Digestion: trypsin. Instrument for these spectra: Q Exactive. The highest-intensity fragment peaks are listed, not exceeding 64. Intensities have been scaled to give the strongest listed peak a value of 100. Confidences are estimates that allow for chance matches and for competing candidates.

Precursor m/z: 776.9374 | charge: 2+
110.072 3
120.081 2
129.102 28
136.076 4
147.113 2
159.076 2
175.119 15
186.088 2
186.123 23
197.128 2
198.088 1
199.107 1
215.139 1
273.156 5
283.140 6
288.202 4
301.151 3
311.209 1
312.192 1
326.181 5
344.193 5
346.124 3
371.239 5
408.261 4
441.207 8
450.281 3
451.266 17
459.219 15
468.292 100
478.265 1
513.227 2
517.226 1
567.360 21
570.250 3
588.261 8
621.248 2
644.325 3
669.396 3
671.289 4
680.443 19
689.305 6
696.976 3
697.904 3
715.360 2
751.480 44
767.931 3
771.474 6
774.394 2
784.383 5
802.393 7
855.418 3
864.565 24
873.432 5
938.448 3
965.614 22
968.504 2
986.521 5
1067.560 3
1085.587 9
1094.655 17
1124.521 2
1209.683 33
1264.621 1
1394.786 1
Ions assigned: y(1) +R at 175.119 | y(3) +PV at 371.239 | y(4) +P at 468.292 | y(5) +V at 567.360 | y(6) +L at 680.443 | y(7) +A at 751.480 | y(8) +I at 864.565 | y(9) +T at 965.614 | y(10) +E at 1094.655 | y(11) +D at 1209.683 | y(12)^2 +K at 669.396 | y(13) +G at 1394.786 | y(13)^2 at 697.904 | b(2) +AS at 159.076 | b(4) +GK at 344.193 | b(5) +D at 459.219 | b(6) +E at 588.261 | b(7) +T at 689.305 | b(8) +I at 802.393 | b(9) +A at 873.432 | b(10) +L at 986.521 | b(11) +V at 1085.587 | y(4)-H2O at 450.281 | y(4)-NH3 at 451.266 | b(3)-H2O at 198.088 | b(4)-H2O at 326.181 | b(5)-H2O at 441.207 | b(6)-H2O at 570.250 | b(8)-H2O at 784.383 | b(9)-H2O at 855.418 | b(10)-H2O at 968.504 | a(8) at 774.394 | precursor-H2O^2 at 767.931 | int(GK) at 186.123 | int(VP) at 197.128 | int(TI) at 215.139 | int(SGK) at 273.156 | int(GKD) at 301.151 | int(DET) at 346.124
Matches:
#1 ASGKDETIALVPPVR (very high, 99%)
Elemental formula: C68H117N19O22
Calculated monoisotopic mass: 1551.8621 Da
Mass error: -1.2 ppm
Intensity explained: 83%
Bonds covered: 12 of 14
Order not shown by the fragments: A1-S2, P13-V14